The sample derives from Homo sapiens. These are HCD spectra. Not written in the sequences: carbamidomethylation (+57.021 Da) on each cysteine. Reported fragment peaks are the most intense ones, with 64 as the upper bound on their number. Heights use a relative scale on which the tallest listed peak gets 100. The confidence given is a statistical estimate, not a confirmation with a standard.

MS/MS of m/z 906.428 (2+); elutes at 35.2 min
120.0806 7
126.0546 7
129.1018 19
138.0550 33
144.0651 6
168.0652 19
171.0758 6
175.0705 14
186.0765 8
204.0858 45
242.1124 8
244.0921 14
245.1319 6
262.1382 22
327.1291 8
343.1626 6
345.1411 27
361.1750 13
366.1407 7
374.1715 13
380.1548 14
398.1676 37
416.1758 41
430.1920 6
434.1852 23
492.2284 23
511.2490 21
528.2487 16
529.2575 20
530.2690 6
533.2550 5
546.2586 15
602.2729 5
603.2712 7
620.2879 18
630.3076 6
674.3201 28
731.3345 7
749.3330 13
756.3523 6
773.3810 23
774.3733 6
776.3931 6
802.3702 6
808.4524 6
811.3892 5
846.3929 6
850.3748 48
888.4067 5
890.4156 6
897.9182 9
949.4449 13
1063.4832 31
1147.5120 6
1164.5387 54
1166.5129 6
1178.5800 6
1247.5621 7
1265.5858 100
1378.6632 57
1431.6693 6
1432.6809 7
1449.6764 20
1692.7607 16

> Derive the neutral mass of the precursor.
1810.841 Da; that is (m/z − 1.00728) times 2.

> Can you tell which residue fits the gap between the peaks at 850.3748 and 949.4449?
The step is 99.0701; valine (V) has residue mass 99.0684 and matches it.

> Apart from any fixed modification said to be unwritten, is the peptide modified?
No, nothing to report.

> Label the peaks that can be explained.
mz,ion
262.1382,y2
492.2284,y4
620.2879,y5
749.3330,y6
850.3748,y7
949.4449,y8
1063.4832,y9
1164.5387,y10
1265.5858,y11
1378.6632,y12
175.0705,b2
434.1852,b5
602.2729,y5-H2O
1147.5120,y10-NH3
1247.5621,y11-H2O
1432.6809,y13-NH3
244.0921,b3-H2O
345.1411,b4-H2O
416.1758,b5-H2O
529.2575,b6-H2O
630.3076,b7-H2O
846.3929,b9-NH3
897.9182,parent-NH3++

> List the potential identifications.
{"SSSTALTTNVTEQTEKD": 0.99}

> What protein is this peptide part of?
Protein ELYS (AHCTF1, Q8WYP5), residues 1342 to 1358.

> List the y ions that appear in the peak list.
y2, y4, y5, y6, y7, y8, y9, y10, y11 and y12.

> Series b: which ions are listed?
b2 and b5.